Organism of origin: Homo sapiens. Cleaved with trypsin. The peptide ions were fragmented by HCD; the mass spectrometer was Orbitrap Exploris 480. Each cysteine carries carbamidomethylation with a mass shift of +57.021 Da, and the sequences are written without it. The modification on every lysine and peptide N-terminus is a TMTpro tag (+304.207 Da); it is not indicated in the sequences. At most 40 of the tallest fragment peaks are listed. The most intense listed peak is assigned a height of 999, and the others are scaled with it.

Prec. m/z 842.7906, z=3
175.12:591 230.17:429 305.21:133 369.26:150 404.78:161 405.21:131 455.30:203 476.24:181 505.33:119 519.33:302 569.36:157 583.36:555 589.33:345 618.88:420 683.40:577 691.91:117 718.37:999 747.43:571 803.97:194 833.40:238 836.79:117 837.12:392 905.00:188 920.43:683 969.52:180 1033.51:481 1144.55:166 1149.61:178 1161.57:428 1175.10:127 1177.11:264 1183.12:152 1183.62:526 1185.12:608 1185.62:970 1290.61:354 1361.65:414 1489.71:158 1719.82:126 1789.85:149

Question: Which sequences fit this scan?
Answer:
  KATQQAEQLSN[+0.9840]ELATER 0.99

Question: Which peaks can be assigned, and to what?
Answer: [(718.37, "y6"), (920.43, "y8"), (175.12, "y1"), (683.40, "b7^2"), (747.43, "b8^2"), (583.36, "b5^2"), (1033.51, "y9"), (1161.57, "y10"), (618.88, "b6^2"), (1361.65, "y12"), (837.12, "parent-NH3^3"), (1290.61, "y11"), (589.33, "y5"), (519.33, "b4^2"), (833.40, "y7"), (455.30, "b3^2"), (803.97, "b9^2"), (905.00, "b11^2"), (476.24, "y4"), (969.52, "b12^2"), (1144.55, "y10-NH3"), (404.78, "b2^2"), (1489.71, "y13"), (369.26, "b1^2"), (1789.85, "y16"), (305.21, "intact tag"), (405.21, "y3"), (836.79, "parent-H2O^3")]

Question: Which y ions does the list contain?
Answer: y1, y3, y4, y5, y6, y7, y8, y9, y10, y11, y12, y13 and y16.

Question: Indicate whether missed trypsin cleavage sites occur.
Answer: The enzyme failed to cut after K1, giving a count of 1.

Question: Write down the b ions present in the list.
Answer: b1, b2, b3, b4, b5, b6, b7, b8, b9, b11 and b12.